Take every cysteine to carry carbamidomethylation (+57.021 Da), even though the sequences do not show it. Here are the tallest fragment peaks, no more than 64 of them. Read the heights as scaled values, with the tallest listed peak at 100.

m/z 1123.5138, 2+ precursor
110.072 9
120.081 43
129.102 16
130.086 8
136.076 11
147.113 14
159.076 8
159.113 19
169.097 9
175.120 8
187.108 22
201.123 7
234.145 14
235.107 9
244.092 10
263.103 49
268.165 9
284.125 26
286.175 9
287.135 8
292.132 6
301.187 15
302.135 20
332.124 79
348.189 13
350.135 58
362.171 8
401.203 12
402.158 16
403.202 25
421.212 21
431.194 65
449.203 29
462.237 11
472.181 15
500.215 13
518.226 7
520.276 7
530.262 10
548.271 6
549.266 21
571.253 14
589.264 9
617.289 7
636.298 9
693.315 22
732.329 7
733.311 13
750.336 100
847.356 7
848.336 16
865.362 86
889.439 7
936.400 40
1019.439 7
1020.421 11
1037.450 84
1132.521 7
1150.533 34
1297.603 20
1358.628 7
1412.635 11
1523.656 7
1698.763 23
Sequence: FDSVVSAQDFITAN(deam)GGSSNNSK - 99%
Elemental formula: C94H144N26O38
Bonds covered: 18 of 21
Explained peaks: {"y8": 750.34, "y9": 865.36, "y11": 1037.45, "b3-18": 332.12, "b4-18": 431.19, "b3": 350.14, "b2": 263.10, "imm. F": 120.08, "y10": 936.40, "y12": 1150.53, "b4": 449.20, "internal DSV-18": 284.13, "y17": 1698.76, "internal SV": 187.11, "y7": 693.32, "a4": 421.21, "y5": 549.27, "y13": 1297.60, "internal DSV": 302.14, "internal SV-28": 159.11, "y9-17": 848.34, "y1-18": 129.10, "y2": 234.15, "y1": 147.11, "y8-17": 733.31, "y3": 348.19, "internal DSVV": 401.20, "y11-17": 1020.42, "y4": 462.24, "y14": 1412.64, "b5-18": 530.26, "internal QD": 244.09, "y6": 636.30, "internal SV-18": 169.10, "internal SVV-18": 268.17, "a2": 235.11, "internal SVV": 286.18, "y1-17": 130.09, "internal SA": 159.08, "internal SAQ": 287.14, "y15-17": 1523.66, "y11-18": 1019.44, "a5": 520.28, "y9-18": 847.36, "b6-18": 617.29, "y8-18": 732.33, "y12-18": 1132.52, "b5": 548.27}

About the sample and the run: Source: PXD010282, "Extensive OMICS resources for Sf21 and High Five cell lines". The study covers Spodoptera frugiperda and Trichoplusia ni. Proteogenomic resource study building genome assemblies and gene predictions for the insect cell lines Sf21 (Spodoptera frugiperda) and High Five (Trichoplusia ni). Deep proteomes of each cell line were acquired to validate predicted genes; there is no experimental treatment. Conditions of this sample: strain: Sf21; material: cells; extract: tryptic peptides, high pH reversed-phase prefractionated; method: MaxQuant Andromeda peak list, HCD FTMS. Protease used: trypsin. The software merged each recognised isotope cluster into one peak at charge 1.